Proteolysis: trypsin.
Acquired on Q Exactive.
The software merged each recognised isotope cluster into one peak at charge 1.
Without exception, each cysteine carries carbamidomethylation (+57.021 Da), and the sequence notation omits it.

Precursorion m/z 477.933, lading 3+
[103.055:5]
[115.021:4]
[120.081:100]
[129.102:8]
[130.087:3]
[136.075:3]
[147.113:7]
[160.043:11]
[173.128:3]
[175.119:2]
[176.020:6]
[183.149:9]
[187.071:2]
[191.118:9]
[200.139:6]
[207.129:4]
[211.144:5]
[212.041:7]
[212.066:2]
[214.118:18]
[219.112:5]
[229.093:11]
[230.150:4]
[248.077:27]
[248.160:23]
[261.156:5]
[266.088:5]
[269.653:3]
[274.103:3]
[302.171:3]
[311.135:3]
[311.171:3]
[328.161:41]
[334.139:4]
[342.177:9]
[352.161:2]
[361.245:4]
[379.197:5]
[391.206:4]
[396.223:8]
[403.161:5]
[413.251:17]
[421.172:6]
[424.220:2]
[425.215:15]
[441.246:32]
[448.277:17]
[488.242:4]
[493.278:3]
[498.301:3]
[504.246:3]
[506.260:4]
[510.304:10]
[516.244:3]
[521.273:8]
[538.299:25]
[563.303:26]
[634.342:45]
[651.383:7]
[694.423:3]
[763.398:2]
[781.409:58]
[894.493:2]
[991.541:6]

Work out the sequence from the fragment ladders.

Precursor record: m/z 477.933 | charge 3+ | neutral mass 1430.777 Da.

Take water plus a proton (19.018) as the start and read the y series from the C-terminus:
y1 147.113: +128.095 = K
y2 248.160: +101.047 = T
y3 361.245: +113.085 = L/I
y4 448.277: +87.032 = S
y5 563.303: +115.026 = D
y6 634.342: +71.039 = A
y7 781.409: +147.067 = F
y8 894.493: +113.084 = L/I
y9 991.541: +97.048 = P
Spacing between the final y ion and MH+: 440.24 = residues not identified by this step

b series read N-terminus first; origin at a proton (1.007):
b2 214.118: +213.111 = tentatively G + R, or N + V, order unknown
b3 328.161: +114.043 = N
b4 441.246: +113.085 = L/I
b5 538.299: +97.053 = P
b6 651.383: +113.084 = L/I

From these steps alone: [213.111 Da]NLPLFADSLTK. L stands for leucine or isoleucine, which have the same mass.

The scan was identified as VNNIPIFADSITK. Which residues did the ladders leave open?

213.111 Da is VN, whose residues add up to 213.111.
The whole peptide comes to 1430.777 Da, against 1430.777 measured.

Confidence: 99%
Peak assignments: imm(F) at 120.081 | y7 at 781.409 | y6 at 634.342 | b3 at 328.161 | b4 at 441.246 | y5 at 563.303 | b5 at 538.299 | y2 at 248.160 | b2 at 214.118 | y4 at 448.277 | a4 at 413.251 | int(NN) at 229.093 | a5 at 510.304 | int(NNI) at 342.177 | int(IP-CO) at 183.149 | int(FA-CO) at 191.118 | y1-H2O at 129.102 | b5-NH3 at 521.273 | b6 at 651.383 | y1 at 147.113 | int(FADS) at 421.172 | y9 at 991.541 | int(FA) at 219.112 | int(IP) at 211.144 | y2-H2O at 230.150 | int(FAD) at 334.139 | y7++ at 391.206 | y3 at 361.245 | int(ADS) at 274.103 | y1-NH3 at 130.087 | b3-NH3 at 311.135 | int(SIT) at 302.171 | y7-H2O at 763.398 | int(AD) at 187.071 | b4-NH3 at 424.220 | y8 at 894.493